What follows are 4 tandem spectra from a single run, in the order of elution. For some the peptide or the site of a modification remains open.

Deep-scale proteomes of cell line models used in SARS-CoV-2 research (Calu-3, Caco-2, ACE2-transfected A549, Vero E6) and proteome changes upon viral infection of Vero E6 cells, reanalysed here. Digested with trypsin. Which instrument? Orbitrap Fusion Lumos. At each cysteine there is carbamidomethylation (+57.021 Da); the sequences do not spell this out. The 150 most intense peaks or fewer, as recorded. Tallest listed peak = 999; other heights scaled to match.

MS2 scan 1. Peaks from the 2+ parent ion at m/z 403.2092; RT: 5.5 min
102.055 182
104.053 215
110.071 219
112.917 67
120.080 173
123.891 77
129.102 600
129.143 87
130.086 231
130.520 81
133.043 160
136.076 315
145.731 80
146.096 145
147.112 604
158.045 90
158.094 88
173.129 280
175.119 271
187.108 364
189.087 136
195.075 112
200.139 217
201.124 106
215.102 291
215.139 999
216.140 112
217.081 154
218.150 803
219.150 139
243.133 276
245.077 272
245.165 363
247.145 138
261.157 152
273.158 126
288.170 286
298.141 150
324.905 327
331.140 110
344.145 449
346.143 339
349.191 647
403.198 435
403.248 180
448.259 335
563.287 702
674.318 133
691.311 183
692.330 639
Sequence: LEDVMAK, probability 0.99
Elemental formula: C34H60N8O12S
Monoisotopic mass: 804.4051 Da
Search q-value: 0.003
Peak labels:
| m/z | ion |
|---|---|
| 102.055 | immonium E |
| 104.053 | immonium M |
| 129.102 | y1-18 |
| 130.086 | y1-17 |
| 147.112 | y1 |
| 187.108 | internal DV-28 |
| 200.139 | y2-18 |
| 201.124 | y2-17 |
| 215.102 | internal DV |
| 215.139 | a2 |
| 216.140 | a2 13C |
| 217.081 | internal ED-28 |
| 218.150 | y2 |
| 243.133 | b2 |
| 245.077 | internal ED |
| 344.145 | internal EDV |
| 346.143 | internal DVM |
| 349.191 | y3 |
| 448.259 | y4 |
| 563.287 | y5 |
| 674.318 | y6-18 |
| 692.330 | y6 |

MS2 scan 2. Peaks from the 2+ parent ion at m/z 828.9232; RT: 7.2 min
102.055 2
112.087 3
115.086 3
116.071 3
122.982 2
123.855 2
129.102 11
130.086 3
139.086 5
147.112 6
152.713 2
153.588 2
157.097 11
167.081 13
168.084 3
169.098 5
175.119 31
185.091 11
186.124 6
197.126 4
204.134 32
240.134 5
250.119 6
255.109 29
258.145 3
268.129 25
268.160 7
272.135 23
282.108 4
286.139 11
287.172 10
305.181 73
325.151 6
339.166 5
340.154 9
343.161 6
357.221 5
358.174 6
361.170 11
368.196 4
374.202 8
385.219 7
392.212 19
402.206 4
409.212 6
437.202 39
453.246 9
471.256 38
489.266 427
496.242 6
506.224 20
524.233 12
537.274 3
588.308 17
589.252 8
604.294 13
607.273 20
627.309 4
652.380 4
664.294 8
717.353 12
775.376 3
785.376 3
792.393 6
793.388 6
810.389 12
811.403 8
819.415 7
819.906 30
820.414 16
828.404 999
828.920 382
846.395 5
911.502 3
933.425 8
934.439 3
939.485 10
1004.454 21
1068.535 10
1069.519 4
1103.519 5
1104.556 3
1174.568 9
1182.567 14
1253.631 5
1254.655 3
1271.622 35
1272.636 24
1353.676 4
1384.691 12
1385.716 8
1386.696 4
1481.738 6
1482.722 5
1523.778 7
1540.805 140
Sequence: no peptide assigned

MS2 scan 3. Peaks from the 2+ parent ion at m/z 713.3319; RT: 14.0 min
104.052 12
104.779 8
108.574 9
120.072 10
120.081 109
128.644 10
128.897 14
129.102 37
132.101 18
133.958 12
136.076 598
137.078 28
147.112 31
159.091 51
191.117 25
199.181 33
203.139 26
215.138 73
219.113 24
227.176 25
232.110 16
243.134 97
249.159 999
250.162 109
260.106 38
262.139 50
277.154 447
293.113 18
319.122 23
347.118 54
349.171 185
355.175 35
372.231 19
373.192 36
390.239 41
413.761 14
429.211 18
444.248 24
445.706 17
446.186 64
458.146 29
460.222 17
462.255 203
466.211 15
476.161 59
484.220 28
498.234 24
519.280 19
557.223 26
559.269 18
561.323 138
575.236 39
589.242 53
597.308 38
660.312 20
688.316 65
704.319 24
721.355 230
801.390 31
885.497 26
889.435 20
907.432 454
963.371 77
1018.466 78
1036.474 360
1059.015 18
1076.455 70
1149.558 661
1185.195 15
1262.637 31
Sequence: unassigned

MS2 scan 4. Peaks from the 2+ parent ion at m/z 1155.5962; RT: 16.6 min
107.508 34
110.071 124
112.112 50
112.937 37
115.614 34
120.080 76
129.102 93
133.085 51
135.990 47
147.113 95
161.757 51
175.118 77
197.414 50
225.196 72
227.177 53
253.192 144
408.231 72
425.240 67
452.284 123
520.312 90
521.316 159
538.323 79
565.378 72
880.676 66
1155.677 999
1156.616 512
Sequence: none found